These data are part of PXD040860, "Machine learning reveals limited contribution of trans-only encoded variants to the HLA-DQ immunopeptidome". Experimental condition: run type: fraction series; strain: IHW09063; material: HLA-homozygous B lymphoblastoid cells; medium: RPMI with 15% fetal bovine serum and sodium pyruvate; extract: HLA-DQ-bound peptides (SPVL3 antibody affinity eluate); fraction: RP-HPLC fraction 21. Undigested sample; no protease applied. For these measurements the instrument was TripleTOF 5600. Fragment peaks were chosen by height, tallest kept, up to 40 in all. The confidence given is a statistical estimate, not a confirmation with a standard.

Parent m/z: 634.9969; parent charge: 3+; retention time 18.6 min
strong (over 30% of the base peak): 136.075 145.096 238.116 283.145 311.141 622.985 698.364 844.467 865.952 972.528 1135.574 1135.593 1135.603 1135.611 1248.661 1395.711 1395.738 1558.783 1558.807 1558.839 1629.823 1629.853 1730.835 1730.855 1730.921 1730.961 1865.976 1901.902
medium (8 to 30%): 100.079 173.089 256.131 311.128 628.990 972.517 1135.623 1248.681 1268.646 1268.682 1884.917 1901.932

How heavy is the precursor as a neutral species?
The m/z less the proton mass (1.00728), all multiplied by 3, is 1901.969 Da.

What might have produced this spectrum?
ATTAYFLYQQQGRLDK, probability 0.99

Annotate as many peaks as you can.
1558.807 y12+, 865.952 y14++, 1395.738 y11+, 1248.661 y10+, 1629.853 y13+, 1730.855 y14+, 136.075 Y immonium, 698.364 y11++, 1135.593 y9+, 311.141 int(YF), 145.096 a2+, 844.467 y7+, 283.145 int(YF-CO), 256.131 b3-H2O+, 972.517 y8+, 173.089 b2+, 628.990 parent-H2O+++

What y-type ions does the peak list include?
y7, y8, y9, y10, y11, y12, y13 and y14.